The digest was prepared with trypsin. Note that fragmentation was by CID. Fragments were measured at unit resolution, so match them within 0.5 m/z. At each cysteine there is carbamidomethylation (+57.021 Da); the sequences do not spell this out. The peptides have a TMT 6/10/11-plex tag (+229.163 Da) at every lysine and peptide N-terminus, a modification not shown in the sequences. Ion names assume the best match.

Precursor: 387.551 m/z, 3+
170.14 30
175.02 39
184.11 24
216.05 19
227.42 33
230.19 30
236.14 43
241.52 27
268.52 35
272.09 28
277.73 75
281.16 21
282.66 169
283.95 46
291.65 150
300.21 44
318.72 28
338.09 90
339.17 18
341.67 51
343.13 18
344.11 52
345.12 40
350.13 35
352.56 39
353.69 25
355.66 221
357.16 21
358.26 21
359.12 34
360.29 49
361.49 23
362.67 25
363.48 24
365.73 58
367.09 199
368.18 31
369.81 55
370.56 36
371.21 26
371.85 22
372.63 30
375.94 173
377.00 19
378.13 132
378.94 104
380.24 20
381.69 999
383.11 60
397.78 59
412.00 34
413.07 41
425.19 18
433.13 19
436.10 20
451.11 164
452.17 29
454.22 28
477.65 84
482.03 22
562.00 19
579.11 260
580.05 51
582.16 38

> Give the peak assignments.
y1 175.02, b3++ 291.65, y2 338.09, b4++ 355.66, b1 367.09, b1 isotope 368.18, p-H2O+++ 381.69, y3 451.11, y3 isotope 452.17, b2 454.22, y4 579.11, y4 isotope 580.05, b3 582.16

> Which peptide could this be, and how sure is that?
HSQQLYR (confidence 98%)

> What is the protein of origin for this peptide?
Protein EFR3 homolog B (Efr3b, Q6ZQ18), residues 521 to 527.

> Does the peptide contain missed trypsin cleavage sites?
It has none.

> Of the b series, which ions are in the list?
b1, b2, b3 and b4.